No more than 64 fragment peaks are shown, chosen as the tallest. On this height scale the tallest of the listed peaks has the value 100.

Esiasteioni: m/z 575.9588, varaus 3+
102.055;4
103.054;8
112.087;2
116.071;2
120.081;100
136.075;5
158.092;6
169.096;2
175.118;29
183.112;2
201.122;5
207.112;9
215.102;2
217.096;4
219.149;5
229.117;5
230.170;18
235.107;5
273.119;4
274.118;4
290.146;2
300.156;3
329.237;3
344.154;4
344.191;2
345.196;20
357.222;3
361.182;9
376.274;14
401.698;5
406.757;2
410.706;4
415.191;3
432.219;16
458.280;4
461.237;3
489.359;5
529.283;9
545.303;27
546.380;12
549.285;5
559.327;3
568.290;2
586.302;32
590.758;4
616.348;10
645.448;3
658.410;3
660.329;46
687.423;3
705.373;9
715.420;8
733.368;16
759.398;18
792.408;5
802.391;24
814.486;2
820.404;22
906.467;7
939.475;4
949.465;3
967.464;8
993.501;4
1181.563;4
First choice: [+229.1629]-DPSGFSFVDLAADR [99%]
PTMs: a TMT 6/10/11-plex tag on the N-terminus; Chemical formula: C74[13C]4H117N18[15N]O25; Monoisotopic mass: 1724.8573 Da; Precursor mass error: -1.6 ppm; Bond coverage: 12 of 13; Measured neutral mass: 1724.855 Da; Order not fixed by the main ion series: P2-S3
Matched peaks: immonium R-NH3 112.087, immonium F 120.081, y1-NH3 158.092, y1 175.118, internal DL-CO 201.122, internal FS-CO 207.112, internal VD 215.102, internal FS-H2O 217.096, internal DL 229.117, whole tag 230.170, internal FS 235.107, y2-NH3 273.119, y2 290.146, internal DLA 300.156, y3-NH3 344.154, b1 345.196, y3 361.182, y4-NH3 415.191, y4 432.219, b3 529.283, y5 545.303, b4-H2O 568.290, b4 586.302, y6 660.329, a5 705.373, b5 733.368, y7 759.398, a6 792.408, b6-H2O 802.391, b6 820.404, y8 906.467, a7 939.475, b7-H2O 949.465, b7 967.464, y9 993.501, b9 1181.563

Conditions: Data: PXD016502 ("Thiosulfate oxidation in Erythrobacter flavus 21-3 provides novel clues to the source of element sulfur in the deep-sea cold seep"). Biological source: Qipengyuania flava. Sample conditions: strain: 21-3; genome: CP032228; material: cells; genotype: wild type; medium: 2216E marine broth in artificial seawater. Digestion: trypsin. Note that the data were acquired on Q Exactive Plus with HCD fragmentation.